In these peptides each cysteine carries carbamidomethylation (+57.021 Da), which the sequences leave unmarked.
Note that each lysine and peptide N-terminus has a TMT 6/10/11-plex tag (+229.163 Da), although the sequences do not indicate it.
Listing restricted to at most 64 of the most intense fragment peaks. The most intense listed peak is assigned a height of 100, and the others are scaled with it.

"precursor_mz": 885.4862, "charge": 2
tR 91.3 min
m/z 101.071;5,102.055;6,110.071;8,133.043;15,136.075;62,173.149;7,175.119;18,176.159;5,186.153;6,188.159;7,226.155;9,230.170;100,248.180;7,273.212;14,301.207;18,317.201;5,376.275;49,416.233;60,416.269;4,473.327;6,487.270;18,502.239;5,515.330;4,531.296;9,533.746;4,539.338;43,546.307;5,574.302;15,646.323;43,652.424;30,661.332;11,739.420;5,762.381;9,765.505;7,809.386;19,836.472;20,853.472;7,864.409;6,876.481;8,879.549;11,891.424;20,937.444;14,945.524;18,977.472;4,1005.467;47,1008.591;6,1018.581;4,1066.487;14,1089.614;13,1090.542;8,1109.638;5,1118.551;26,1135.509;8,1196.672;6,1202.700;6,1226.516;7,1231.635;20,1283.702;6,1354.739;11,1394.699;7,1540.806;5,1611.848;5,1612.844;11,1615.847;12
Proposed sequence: ADASSTENILYK (confidence 99%)
Mods: only the fixed ones; Formula: C72[13C]8H130N16[15N]2O26; Calculated monoisotopic mass: 1768.9613 Da; Intensity explained: 64%; Cleavages seen: 11 of 11; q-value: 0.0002; Protein match: Protein Shroom2 (Shroom2, A2ALU4); Protein positions: 232-243
Assignments: imm E 102.055, imm Y 136.075, cleaved tag 230.170, a1+ 273.212, b1+ 301.207, y1+ 376.275, b2+ 416.233, b3+ 487.270, y2+ 539.338, a4+ 546.307, b4+ 574.302, y3+ 652.424, b5+ 661.332, b6+ 762.381, y4+ 765.505, parent-H2O++ 876.481, y5+ 879.549, b7+ 891.424, a8+ 977.472, b8+ 1005.467, y6+ 1008.591, y7+ 1109.638, b9+ 1118.551, y8+ 1196.672, b10+ 1231.635, y9+ 1283.702, y10+ 1354.739, b11+ 1394.699

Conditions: Sample origin: Mus musculus. The sample: material: primary lung fibroblasts; tmt channels: control, hypoosmotic, hyperosmotic, low temperature, high temperature (duplicates) mixed in one run. For digestion, trypsin was used. Which instrument and fragmentation? Q Exactive and HCD.